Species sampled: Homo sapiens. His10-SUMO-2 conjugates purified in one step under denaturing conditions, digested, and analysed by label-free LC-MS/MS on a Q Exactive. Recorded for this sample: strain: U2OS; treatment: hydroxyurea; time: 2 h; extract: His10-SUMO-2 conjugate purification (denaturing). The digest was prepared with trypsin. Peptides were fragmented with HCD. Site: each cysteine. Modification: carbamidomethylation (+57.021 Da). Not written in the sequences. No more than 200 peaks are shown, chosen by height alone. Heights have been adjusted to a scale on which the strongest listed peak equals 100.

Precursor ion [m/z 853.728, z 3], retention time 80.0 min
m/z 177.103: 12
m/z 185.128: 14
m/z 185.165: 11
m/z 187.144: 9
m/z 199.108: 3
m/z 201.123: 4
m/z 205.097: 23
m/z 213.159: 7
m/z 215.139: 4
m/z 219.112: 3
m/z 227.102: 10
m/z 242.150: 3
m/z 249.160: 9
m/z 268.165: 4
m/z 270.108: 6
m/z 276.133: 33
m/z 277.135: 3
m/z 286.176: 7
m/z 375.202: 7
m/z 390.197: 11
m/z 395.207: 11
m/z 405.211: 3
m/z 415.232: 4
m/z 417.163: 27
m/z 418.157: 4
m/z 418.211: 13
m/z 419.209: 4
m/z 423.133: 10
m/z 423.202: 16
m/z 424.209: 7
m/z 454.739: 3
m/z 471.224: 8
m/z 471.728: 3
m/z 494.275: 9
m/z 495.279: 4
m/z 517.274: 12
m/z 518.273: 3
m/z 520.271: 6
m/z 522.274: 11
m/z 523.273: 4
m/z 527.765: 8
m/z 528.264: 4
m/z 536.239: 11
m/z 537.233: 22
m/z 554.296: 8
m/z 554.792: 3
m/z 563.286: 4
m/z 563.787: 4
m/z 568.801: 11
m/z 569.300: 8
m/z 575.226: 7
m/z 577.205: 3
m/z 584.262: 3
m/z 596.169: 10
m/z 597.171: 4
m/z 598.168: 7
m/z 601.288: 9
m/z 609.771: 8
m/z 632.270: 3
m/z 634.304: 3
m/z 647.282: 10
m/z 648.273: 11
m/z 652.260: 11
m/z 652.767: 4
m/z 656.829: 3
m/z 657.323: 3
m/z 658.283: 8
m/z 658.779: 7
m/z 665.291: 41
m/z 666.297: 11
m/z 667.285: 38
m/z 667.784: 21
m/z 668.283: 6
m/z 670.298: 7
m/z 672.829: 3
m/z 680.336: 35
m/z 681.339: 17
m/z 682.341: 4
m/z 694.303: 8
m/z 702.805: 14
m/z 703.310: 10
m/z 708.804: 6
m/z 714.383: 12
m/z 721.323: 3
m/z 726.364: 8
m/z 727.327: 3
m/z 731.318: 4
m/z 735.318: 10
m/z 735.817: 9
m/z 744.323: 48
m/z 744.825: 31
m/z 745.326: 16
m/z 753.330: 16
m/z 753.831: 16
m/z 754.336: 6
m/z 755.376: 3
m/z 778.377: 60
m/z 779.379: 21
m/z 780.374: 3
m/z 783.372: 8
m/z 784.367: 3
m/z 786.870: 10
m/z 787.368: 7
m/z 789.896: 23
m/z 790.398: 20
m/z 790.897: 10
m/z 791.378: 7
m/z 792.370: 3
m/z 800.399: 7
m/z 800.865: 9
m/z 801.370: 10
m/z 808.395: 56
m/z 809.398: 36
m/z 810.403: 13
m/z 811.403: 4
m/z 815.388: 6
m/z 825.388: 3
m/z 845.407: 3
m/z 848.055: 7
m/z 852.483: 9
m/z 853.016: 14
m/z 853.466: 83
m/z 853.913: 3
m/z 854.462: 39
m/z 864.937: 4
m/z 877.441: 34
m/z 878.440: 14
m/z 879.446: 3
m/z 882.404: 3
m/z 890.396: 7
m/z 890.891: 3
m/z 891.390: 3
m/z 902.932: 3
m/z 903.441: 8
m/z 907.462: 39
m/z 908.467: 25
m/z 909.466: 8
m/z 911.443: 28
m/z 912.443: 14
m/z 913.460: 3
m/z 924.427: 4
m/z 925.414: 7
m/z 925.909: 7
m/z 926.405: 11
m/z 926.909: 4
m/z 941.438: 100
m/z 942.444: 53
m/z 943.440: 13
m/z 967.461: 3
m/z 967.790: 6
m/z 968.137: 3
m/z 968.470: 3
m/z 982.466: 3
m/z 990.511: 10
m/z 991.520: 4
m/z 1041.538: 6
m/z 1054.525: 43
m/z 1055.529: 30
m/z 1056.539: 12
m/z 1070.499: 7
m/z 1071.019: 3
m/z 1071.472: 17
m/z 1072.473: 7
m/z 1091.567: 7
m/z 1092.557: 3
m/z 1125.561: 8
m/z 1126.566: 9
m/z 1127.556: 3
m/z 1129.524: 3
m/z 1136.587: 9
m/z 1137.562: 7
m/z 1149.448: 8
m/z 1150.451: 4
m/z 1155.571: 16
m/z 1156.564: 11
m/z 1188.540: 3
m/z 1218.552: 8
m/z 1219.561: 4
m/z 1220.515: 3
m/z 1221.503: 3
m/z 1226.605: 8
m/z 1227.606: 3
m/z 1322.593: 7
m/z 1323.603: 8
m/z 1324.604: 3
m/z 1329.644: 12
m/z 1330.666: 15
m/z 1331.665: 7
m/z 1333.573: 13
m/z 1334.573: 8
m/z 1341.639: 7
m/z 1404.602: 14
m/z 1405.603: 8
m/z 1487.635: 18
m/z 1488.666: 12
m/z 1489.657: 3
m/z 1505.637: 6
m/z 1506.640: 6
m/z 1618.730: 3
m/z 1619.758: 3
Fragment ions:
- y3, 390.197
- y4, 537.233
- y5, 665.291
- y6, 778.377
- y7, 941.438
- y7++, 471.224
- y8, 1054.525
- y8++, 527.765
- y9, 1155.571
- y10, 1226.605
- y11, 1341.639
- b2, 185.128
- b3, 286.176
- b6, 670.298
- b8, 911.443
- b9, 1071.472
- b9++, 536.239
- b10++, 609.771
- b11, 1333.573
- b11++, 667.285
- b12, 1404.602
- b12++, 702.805
- b13, 1505.637
- b13++, 753.330
- b14, 1618.730
- y5-H2O, 647.282
- y6-CH4SO, 714.383
- y7-CH4SO, 877.441
- y9-CH4SO, 1091.567
- y9-H2O, 1137.562
- b3-H2O, 268.165
- b11-H2O++, 658.283
- b13-H2O, 1487.635
- b13-H2O++, 744.323
- b14-H2O++, 800.865
- b15-H2O++, 882.404
- precursor-NH3+++, 848.055
- internal-LT-CO, 187.144
- internal-LT, 215.139
- internal-LQ, 242.150
- internal-YIQ, 405.211
- internal-CFD, 423.133
- y7++ isotope, 471.728
- y8++ isotope, 528.264
- b11-H2O++ isotope, 658.779
- y5 isotope, 666.297
- b11++ isotope, 667.784
- b11++ 2nd isotope, 668.283
- b12++ isotope, 703.310
- b13-H2O++ isotope, 744.825
- b13-H2O++ 2nd isotope, 745.326
- b13++ isotope, 753.831
- b13++ 2nd isotope, 754.336
- y6 isotope, 779.379
- b14-H2O++ isotope, 801.370
- y7-CH4SO isotope, 878.440
- y7-CH4SO 2nd isotope, 879.446
- b8 isotope, 912.443
- y7 isotope, 942.444
- y7 2nd isotope, 943.440
- y8 isotope, 1055.529
- y8 2nd isotope, 1056.539
- b9 isotope, 1072.473
- y9 isotope, 1156.564
- y10 isotope, 1227.606
- b11 isotope, 1334.573
- b12 isotope, 1405.603
- b13 isotope, 1506.640
Top hit: ALTCSHLQCFDATLYIQM(ox)NEK
Estimated confidence: confident, 99%
Chemical formula: C109H171N29O36S3
Theoretical neutral mass: 2558.1604 Da
Explained intensity: 47%
Protein: E3 SUMO-protein ligase PIAS1 (PIAS1, O75925)
Protein positions: 348-368
Neutral mass: 2558.162 Da
Residues whose order the peaks leave open: A1-L2, C4-H6, L7-Q8, N19-K21